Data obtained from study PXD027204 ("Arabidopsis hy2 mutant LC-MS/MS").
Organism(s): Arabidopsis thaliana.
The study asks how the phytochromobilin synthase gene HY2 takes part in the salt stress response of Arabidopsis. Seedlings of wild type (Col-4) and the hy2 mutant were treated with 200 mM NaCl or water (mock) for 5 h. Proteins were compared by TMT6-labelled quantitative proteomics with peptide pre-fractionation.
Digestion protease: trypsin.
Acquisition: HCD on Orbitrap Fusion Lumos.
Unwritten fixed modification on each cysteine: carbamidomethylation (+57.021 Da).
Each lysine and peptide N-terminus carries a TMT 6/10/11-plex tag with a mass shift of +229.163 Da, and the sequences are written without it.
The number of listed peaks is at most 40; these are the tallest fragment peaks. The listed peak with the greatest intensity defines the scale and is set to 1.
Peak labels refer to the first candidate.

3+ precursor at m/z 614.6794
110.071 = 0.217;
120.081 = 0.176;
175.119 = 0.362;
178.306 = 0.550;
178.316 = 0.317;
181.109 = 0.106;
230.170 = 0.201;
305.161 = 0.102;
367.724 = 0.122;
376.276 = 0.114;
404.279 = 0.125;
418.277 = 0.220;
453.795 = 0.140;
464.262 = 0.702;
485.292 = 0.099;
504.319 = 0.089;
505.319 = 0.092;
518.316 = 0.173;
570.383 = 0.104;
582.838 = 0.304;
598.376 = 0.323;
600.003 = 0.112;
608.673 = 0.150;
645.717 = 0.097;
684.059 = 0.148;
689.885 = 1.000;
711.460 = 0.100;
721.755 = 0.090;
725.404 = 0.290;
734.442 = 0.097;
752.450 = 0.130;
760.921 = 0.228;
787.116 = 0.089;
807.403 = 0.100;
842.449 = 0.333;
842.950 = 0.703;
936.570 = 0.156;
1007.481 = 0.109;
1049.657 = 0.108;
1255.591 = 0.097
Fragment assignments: 120.08 (imm(F)); 175.12 (y1); 230.17 (intact tag); 305.16 (y2-NH3); 418.28 (b3²⁺); 453.80 (b4²⁺); 464.26 (y4); 518.32 (b5²⁺); 582.84 (b6²⁺); 608.67 (precursor-H2O³⁺); 689.89 (b8²⁺); 725.40 (b9²⁺); 760.92 (b10²⁺); 807.40 (y7); 1007.48 (y9); 1255.59 (y11)
First choice: KTFAEEVN(+0.98)AAFR (very strong, 99%)
Chemical formula: C78[13C]8H134N18[15N]2O24 | Precursor mass error: +4.1 ppm | Intensity explained: 50% | Measured neutral mass: 1841.016 Da | Order taken from the database: T2-F3, V7-N8